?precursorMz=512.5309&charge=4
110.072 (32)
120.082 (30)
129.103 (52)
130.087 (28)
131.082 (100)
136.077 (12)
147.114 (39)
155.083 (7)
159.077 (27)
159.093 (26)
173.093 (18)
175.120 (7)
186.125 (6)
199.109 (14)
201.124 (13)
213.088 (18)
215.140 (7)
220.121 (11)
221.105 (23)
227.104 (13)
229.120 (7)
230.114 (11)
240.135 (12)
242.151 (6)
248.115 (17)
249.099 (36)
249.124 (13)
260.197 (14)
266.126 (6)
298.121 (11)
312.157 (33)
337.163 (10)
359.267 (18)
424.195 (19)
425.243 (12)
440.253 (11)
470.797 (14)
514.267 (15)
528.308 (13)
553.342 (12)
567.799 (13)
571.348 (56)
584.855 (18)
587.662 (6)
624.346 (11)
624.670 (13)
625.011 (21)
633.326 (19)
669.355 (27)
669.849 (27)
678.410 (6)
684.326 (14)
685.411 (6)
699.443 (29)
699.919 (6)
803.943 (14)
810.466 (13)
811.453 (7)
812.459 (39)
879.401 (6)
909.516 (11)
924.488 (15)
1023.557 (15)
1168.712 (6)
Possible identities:
  SAQHPETQLDLQKPDVIK (prob. 0.99)
Mods: none
Formula: C89H147N25O30
Calculated mass: 2046.0746 Da
Precursor mass error: +9.7 ppm
Share of listed intensity explained: 62%
Bonds covered: 11 of 17
Source protein: Centrosomal protein of 85 kDa (CEP85, Q6P2H3)
Observed mass: 2046.094 Da
Residues whose order the peaks leave open: S1-A2, P5-Q8, L11-Q12, P14-D15
Fragment assignments:
mz,ion
131.082,a2
571.348,y5
129.103,y1-H2O
147.114,y1
812.459,y14 2+
312.157,PDV internal
110.072,immonium H
699.443,y6
130.087,y1-NH3
159.077,b2
424.195,b4
213.088,PD internal
584.855,y10 2+
359.267,y3
470.797,y8 2+
803.943,y14-NH3 2+
199.109,PE-CO internal
260.197,y2
684.326,PETQLD internal
810.466,y7-NH3
227.104,PE internal
528.308,y9 2+
201.124,LD-CO internal
425.243,PDVI internal
553.342,y5-H2O
230.114,TQ internal
440.253,KPDV internal
337.163,AQH internal
229.120,LD internal
1168.712,y10
266.126,QH internal
879.401,b8
242.151,QL internal
587.662,y15 3+

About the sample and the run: The material is from Homo sapiens. How were the ions fragmented? By HCD.